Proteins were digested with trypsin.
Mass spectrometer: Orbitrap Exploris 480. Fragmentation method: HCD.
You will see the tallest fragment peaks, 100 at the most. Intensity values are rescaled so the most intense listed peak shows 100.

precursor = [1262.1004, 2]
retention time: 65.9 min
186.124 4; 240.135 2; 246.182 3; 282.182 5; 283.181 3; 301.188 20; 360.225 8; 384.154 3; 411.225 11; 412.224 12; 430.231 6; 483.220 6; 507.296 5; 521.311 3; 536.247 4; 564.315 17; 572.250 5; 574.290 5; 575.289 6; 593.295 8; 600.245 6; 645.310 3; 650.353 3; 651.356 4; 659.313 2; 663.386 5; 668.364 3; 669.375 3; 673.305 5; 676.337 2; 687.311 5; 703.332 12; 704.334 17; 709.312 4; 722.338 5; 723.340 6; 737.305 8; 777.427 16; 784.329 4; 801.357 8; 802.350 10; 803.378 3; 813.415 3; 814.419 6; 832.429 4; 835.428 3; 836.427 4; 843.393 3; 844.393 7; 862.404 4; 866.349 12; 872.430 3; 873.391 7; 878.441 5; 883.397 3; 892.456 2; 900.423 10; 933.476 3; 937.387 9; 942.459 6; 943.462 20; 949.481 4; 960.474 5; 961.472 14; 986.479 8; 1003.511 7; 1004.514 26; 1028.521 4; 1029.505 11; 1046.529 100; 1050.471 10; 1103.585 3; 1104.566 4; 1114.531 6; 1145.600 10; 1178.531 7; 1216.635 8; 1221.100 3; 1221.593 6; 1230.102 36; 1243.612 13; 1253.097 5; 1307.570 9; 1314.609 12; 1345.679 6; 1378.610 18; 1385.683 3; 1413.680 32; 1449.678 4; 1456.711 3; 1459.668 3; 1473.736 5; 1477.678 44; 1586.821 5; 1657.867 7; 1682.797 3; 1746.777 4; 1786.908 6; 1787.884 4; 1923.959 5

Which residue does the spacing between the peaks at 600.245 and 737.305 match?
Measured gap 137.060 versus residue mass 137.059: a match to histidine (H).

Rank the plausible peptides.
SVEM[+15.9949]HHEALQEAVPGDNVGFNVK
P(correct): 0.99

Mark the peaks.
m/z 246.182: y(2)
m/z 360.225: y(3)
m/z 384.154: internal-PGDN
m/z 483.220: internal-PGDNV
m/z 507.296: y(4)
m/z 536.247: b(5)-CH4SO
m/z 564.315: y(5)
m/z 572.250: a(5)
m/z 600.245: b(5)
m/z 663.386: y(6)
m/z 673.305: b(6)-CH4SO
m/z 709.312: a(6)
m/z 737.305: b(6)
m/z 777.427: y(7)
m/z 802.350: b(7)-CH4SO
m/z 866.349: b(7)
m/z 873.391: b(8)-CH4SO
m/z 892.456: y(8)
m/z 937.387: b(8)
m/z 949.481: y(9)
m/z 1028.521: y(10)-H2O
m/z 1029.505: y(10)-NH3
m/z 1046.529: y(10)
m/z 1050.471: b(9)
m/z 1114.531: b(10)-CH4SO
m/z 1145.600: y(11)
m/z 1178.531: b(10)
m/z 1216.635: y(12)
m/z 1230.102: precursor-CH4SO++
m/z 1253.097: precursor-H2O++
m/z 1307.570: b(11)
m/z 1314.609: b(12)-CH4SO
m/z 1345.679: y(13)
m/z 1378.610: b(12)
m/z 1413.680: b(13)-CH4SO
m/z 1449.678: a(13)
m/z 1456.711: y(14)-NH3
m/z 1459.668: b(13)-H2O
m/z 1473.736: y(14)
m/z 1477.678: b(13)
m/z 1586.821: y(15)
m/z 1657.867: y(16)
m/z 1746.777: b(16)
m/z 1786.908: y(17)
m/z 1923.959: y(18)

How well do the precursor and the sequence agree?
Using the theoretical m/z of 1262.1003, one obtains an error of +0.1 ppm.

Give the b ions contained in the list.
b5, b6, b7, b8, b9, b10, b11, b12, b13 and b16.

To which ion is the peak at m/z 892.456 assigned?
Ion: y(8). m/z: 892.456. Corresponds to the last 8 residues (DNVGFNVK), charge 1+.